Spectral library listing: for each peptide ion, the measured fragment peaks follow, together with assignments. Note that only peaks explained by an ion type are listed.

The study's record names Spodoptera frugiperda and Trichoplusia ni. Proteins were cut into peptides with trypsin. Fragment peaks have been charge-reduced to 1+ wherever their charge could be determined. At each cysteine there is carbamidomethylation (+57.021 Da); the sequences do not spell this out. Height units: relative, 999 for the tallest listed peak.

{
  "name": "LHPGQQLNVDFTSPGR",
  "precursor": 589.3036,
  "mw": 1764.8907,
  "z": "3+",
  "ions": [
  {"mz": 120.081, "intensity": 139, "ion": "F immonium"},
  {"mz": 175.119, "intensity": 39, "ion": "y1"},
  {"mz": 186.124, "intensity": 54, "ion": "int. NV-CO"},
  {"mz": 214.118, "intensity": 33, "ion": "int. NV"},
  {"mz": 215.103, "intensity": 22, "ion": "int. VD"},
  {"mz": 223.156, "intensity": 43, "ion": "a2"},
  {"mz": 228.135, "intensity": 41, "ion": "int. LN"},
  {"mz": 251.151, "intensity": 265, "ion": "b2"},
  {"mz": 283.141, "intensity": 85, "ion": "int. PGQ"},
  {"mz": 312.166, "intensity": 91, "ion": "y3-NH3"},
  {"mz": 322.662, "intensity": 50, "ion": "b6-NH3++"},
  {"mz": 329.147, "intensity": 28, "ion": "int. NVD"},
  {"mz": 329.193, "intensity": 182, "ion": "y3"},
  {"mz": 411.199, "intensity": 128, "ion": "int. PGQQ"},
  {"mz": 416.226, "intensity": 316, "ion": "y4"},
  {"mz": 494.274, "intensity": 25, "ion": "b9++"},
  {"mz": 517.274, "intensity": 508, "ion": "y5"},
  {"mz": 524.284, "intensity": 84, "ion": "int. PGQQL"},
  {"mz": 533.283, "intensity": 139, "ion": "b5"},
  {"mz": 543.269, "intensity": 25, "ion": "b10-NH3++"},
  {"mz": 638.325, "intensity": 154, "ion": "int. PGQQLN"},
  {"mz": 646.334, "intensity": 30, "ion": "y6-H2O"},
  {"mz": 661.342, "intensity": 498, "ion": "b6"},
  {"mz": 664.342, "intensity": 649, "ion": "y6"},
  {"mz": 749.376, "intensity": 24, "ion": "y14-H2O++"},
  {"mz": 758.387, "intensity": 30, "ion": "y14++"},
  {"mz": 761.355, "intensity": 74, "ion": "y7-H2O"},
  {"mz": 774.426, "intensity": 298, "ion": "b7"},
  {"mz": 779.369, "intensity": 999, "ion": "y7"},
  {"mz": 871.441, "intensity": 42, "ion": "b8-NH3"},
  {"mz": 878.438, "intensity": 306, "ion": "y8"},
  {"mz": 888.468, "intensity": 499, "ion": "b8"},
  {"mz": 974.475, "intensity": 23, "ion": "y9-H2O"},
  {"mz": 975.464, "intensity": 56, "ion": "y9-NH3"},
  {"mz": 987.540, "intensity": 57, "ion": "b9"},
  {"mz": 992.482, "intensity": 322, "ion": "y9"},
  {"mz": 1085.538, "intensity": 59, "ion": "b10-NH3"},
  {"mz": 1102.563, "intensity": 99, "ion": "b10"},
  {"mz": 1105.568, "intensity": 40, "ion": "y10"}
]
}
Reliability: confident

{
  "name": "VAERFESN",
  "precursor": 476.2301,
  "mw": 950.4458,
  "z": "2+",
  "ions": [
  {"mz": 133.061, "intensity": 189, "ion": "y1"},
  {"mz": 143.118, "intensity": 301, "ion": "a2"},
  {"mz": 171.113, "intensity": 150, "ion": "b2"},
  {"mz": 203.067, "intensity": 93, "ion": "y2-NH3"},
  {"mz": 220.093, "intensity": 134, "ion": "y2"},
  {"mz": 704.375, "intensity": 99, "ion": "a6"},
  {"mz": 732.366, "intensity": 326, "ion": "b6"},
  {"mz": 764.318, "intensity": 109, "ion": "y6-NH3"},
  {"mz": 781.347, "intensity": 576, "ion": "y6"},
  {"mz": 834.370, "intensity": 115, "ion": "y7-H2O"},
  {"mz": 835.352, "intensity": 387, "ion": "y7-NH3"},
  {"mz": 852.391, "intensity": 999, "ion": "y7"}
]
}
Reliability: confident

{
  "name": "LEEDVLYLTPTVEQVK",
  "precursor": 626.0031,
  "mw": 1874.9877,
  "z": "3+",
  "ions": [
  {"mz": 136.076, "intensity": 143, "ion": "Y immonium"},
  {"mz": 147.113, "intensity": 20, "ion": "y1"},
  {"mz": 171.113, "intensity": 22, "ion": "int. TP-CO"},
  {"mz": 199.108, "intensity": 32, "ion": "int. TP"},
  {"mz": 215.139, "intensity": 118, "ion": "a2"},
  {"mz": 243.134, "intensity": 74, "ion": "b2"},
  {"mz": 245.076, "intensity": 26, "ion": "int. ED"},
  {"mz": 249.159, "intensity": 24, "ion": "int. LY-CO"},
  {"mz": 277.155, "intensity": 32, "ion": "int. LY"},
  {"mz": 328.188, "intensity": 32, "ion": "int. DVL"},
  {"mz": 344.145, "intensity": 52, "ion": "int. EDV"},
  {"mz": 357.175, "intensity": 21, "ion": "int. VEQ"},
  {"mz": 357.218, "intensity": 18, "ion": "y3-NH3"},
  {"mz": 372.179, "intensity": 18, "ion": "b3"},
  {"mz": 374.239, "intensity": 37, "ion": "y3"},
  {"mz": 378.204, "intensity": 21, "ion": "int. YLT"},
  {"mz": 442.245, "intensity": 18, "ion": "y8-H2O++"},
  {"mz": 451.258, "intensity": 22, "ion": "y8++"},
  {"mz": 457.228, "intensity": 31, "ion": "int. EDVL"},
  {"mz": 473.188, "intensity": 25, "ion": "int. EEDV"},
  {"mz": 487.204, "intensity": 43, "ion": "b4"},
  {"mz": 503.283, "intensity": 54, "ion": "y4"},
  {"mz": 555.276, "intensity": 60, "ion": "int. PTVEQ"},
  {"mz": 558.280, "intensity": 23, "ion": "a5"},
  {"mz": 568.265, "intensity": 33, "ion": "b5-H2O"},
  {"mz": 586.269, "intensity": 73, "ion": "b5"},
  {"mz": 602.355, "intensity": 64, "ion": "y5"},
  {"mz": 654.344, "intensity": 61, "ion": "int. PTVEQV"},
  {"mz": 671.363, "intensity": 23, "ion": "a6"},
  {"mz": 699.358, "intensity": 114, "ion": "b6"},
  {"mz": 703.401, "intensity": 124, "ion": "y6"},
  {"mz": 782.441, "intensity": 31, "ion": "y7-H2O"},
  {"mz": 800.452, "intensity": 999, "ion": "y7"},
  {"mz": 834.428, "intensity": 31, "ion": "a7"},
  {"mz": 844.409, "intensity": 20, "ion": "b7-H2O"},
  {"mz": 862.422, "intensity": 136, "ion": "b7"},
  {"mz": 901.499, "intensity": 159, "ion": "y8"},
  {"mz": 996.570, "intensity": 63, "ion": "y9-H2O"},
  {"mz": 1014.580, "intensity": 51, "ion": "y9"},
  {"mz": 1159.638, "intensity": 50, "ion": "y10-H2O"},
  {"mz": 1177.656, "intensity": 19, "ion": "y10"}
]
}
Reliability: confident